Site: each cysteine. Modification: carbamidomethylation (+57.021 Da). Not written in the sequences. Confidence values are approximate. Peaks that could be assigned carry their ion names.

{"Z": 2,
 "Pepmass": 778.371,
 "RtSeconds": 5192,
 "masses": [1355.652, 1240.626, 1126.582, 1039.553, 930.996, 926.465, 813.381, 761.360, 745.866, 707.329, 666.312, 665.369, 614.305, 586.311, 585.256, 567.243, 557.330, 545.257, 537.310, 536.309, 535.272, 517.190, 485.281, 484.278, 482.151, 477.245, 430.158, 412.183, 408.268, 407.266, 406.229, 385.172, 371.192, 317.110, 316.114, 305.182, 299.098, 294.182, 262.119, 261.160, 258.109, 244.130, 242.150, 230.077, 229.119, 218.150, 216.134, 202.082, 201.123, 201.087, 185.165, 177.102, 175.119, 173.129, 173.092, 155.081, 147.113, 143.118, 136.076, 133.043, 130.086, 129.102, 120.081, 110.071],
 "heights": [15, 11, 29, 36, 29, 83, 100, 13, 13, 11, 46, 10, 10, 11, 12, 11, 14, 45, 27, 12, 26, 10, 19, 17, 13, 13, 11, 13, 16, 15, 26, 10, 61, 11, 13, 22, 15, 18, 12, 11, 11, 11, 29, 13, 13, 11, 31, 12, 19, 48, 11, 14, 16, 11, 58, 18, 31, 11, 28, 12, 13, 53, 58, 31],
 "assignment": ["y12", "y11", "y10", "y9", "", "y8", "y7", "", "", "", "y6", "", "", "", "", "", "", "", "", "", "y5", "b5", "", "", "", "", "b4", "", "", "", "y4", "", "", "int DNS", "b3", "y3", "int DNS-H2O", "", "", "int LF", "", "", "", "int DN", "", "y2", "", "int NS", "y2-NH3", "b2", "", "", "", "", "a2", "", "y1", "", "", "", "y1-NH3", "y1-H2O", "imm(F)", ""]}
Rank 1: AEDNSLLFMETSAK
Probability: 0.99
PTMs: none; Formula: C66H106N16O25S; Share of listed intensity explained: 54%; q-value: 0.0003; Protein: Ras-related protein Rab-5C (RAB5C, Q58DS9); Residues: 153-166; Protein's organism: Bos taurus; Peptide ends: one end was not made by the enzyme; Residues whose order the peaks leave open: A1-E2

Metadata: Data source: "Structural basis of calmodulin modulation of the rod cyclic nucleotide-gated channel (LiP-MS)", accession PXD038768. Organism: Bos taurus. Conditions of this sample: material: rod outer segment membranes. Proteolytic enzyme: trypsin. Mass spectrometer Orbitrap Exploris 480, fragmentation HCD.